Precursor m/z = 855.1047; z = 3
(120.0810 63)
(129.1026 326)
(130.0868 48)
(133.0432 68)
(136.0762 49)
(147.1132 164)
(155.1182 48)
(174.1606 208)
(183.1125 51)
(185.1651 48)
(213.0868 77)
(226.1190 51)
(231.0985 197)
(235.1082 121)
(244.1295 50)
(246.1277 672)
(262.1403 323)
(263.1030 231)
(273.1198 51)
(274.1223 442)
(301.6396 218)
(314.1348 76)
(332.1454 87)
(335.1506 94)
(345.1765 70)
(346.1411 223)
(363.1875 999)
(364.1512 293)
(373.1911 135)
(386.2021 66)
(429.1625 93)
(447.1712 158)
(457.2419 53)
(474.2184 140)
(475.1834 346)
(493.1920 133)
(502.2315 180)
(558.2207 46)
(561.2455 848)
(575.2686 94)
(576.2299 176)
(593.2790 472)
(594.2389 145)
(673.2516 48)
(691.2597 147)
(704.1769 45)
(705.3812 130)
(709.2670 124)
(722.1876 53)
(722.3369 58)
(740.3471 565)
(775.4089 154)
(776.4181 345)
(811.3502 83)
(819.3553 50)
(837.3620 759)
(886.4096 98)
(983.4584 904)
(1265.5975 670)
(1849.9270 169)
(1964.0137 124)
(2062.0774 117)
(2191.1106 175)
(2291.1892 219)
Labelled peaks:
133.0432,a1
246.1277,a2
273.1198,internal-SNA
274.1223,b2
335.1506,y2
373.1911,b3
386.2021,internal-LSNA
447.1712,y3-NH3
502.2315,b4
561.2455,y4
886.4096,y7
983.4584,y8
1265.5975,y11
1849.9270,y17
2062.0774,y19
2191.1106,y20
Suggested sequence: C[+57.0215]IVEVLSNALAKPNAPPIDPEC[+57.0215]R (probable, 90%)
Modified residues: carbamidomethylation on C1 and carbamidomethylation on C22
Calculated monoisotopic mass: 2562.2934 Da
Matched intensity: 36%
Cleavages seen: 9 of 22
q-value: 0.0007

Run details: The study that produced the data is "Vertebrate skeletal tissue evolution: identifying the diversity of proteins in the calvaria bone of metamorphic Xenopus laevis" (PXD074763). The sample was sourced from Xenopus laevis. Stage NF60 calvaria cleaned with collagenase/trypsin and dried, chondroitinase-treated, then extracted sequentially with 4 M guanidine (E1) and 0.5 M EDTA (E2). SP3 cleanup and trypsin digestion, reversed-phase nanoLC on UltiMate 3000 with Q Exactive HF-X, HCD. Sample conditions: material: calvaria bone (frontoparietal); time: stage NF60 (metamorphic tadpole). For digestion, trypsin was used. What were the spectra measured on? Q Exactive HF-X. Peaks come from MaxQuant's processed lists, in which most multiply charged fragments are given as 1+.